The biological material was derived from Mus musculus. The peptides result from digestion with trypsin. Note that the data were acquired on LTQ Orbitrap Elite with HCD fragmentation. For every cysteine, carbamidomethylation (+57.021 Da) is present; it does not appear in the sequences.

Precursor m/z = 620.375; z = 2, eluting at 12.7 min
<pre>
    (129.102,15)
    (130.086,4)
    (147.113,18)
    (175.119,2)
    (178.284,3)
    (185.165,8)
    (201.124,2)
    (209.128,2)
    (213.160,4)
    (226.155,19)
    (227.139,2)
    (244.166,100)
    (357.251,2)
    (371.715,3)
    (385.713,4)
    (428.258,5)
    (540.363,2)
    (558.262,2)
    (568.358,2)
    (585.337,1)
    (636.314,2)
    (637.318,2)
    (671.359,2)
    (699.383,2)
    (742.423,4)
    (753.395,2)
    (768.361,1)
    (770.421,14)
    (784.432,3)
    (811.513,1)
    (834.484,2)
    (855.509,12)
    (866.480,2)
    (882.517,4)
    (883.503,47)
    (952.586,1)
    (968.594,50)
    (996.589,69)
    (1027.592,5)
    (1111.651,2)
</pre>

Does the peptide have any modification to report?
No reportable modification.

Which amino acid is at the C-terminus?
K, that is, lysine.

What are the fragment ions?
y1-H2O (129.10), y1-NH3 (130.09), y1 (147.11), a2 (185.17), int. VT (201.12), b2 (213.16), y2-H2O (226.16), y2-NH3 (227.14), y2 (244.17), y3 (357.25), b7²⁺ (385.71), b5 (585.34), b6 (699.38), a7 (742.42), b7-NH3 (753.40), b7 (770.42), y7 (811.51), a8 (855.51), b8-NH3 (866.48), b8 (883.50), a9 (968.59), b9 (996.59), y9 (1027.59)

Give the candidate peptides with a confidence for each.
IVTDRNALIPK
Reliability: 99%

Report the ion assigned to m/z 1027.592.
The signal at m/z 1027.592 is annotated y9: the last 9 residues (TDRNALIPK), charge 1+.

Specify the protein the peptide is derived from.
Tudor domain-containing protein 1 (Tdrd1, Q99MV1), residues 471 to 481.

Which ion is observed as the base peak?
m/z 244.166 = y2; the last 2 residues (PK), charge 1+.